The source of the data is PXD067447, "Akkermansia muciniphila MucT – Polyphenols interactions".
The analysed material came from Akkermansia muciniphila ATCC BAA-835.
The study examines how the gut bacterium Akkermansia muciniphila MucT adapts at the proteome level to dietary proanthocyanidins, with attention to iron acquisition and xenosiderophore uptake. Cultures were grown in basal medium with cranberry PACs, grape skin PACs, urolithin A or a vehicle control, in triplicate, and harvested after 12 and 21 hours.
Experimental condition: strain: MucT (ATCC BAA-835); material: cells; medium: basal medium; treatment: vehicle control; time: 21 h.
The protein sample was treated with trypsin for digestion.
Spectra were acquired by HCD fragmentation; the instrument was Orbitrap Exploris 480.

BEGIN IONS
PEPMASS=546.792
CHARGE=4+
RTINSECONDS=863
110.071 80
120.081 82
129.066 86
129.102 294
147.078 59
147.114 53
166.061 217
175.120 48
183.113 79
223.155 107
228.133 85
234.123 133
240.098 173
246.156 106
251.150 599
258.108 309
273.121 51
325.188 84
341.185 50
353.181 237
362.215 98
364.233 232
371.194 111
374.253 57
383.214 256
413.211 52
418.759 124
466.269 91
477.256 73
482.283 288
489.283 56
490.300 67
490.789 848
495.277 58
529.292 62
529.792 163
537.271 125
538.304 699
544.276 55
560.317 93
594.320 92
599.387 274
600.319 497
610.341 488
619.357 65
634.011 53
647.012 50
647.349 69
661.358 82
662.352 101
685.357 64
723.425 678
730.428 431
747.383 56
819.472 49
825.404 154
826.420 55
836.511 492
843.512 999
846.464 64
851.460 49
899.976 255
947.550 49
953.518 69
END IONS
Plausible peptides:
  LNGTPDNHVLAVKYGDKGASK	0.90
Calculated mass: 2183.1335 Da
Explained intensity: 20%
Cleavages seen: 9 of 20
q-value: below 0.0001
Protein match: Verru_Chthon cassette protein A (Amuc_0172, B2ULX2)
Location: 651-671
Taxon: Akkermansia muciniphila
Order not shown by the fragments: L1-N2, D6-V12, G15-D16, K17-S20
Explained peaks: y1 = 147.114; y5 = 490.300; y7 = 662.352; y8 = 825.404; y8(2+) = 413.211; y9 = 953.518; y9(2+) = 477.256; y16(2+) = 851.460; y17(2+) = 899.976; y17(3+) = 600.319; y18(3+) = 634.011; b2 = 228.133; y1-H2O = 129.102; y12-NH3(2+) = 610.341; immonium H = 110.071
Probably mixed in: EQILQVHAR (2+), giving y1 = 175.120; y2 = 246.156; b2 = 258.108; b3 = 371.194; y3 = 383.214; y4 = 482.283; y6 = 723.425; y7 = 836.511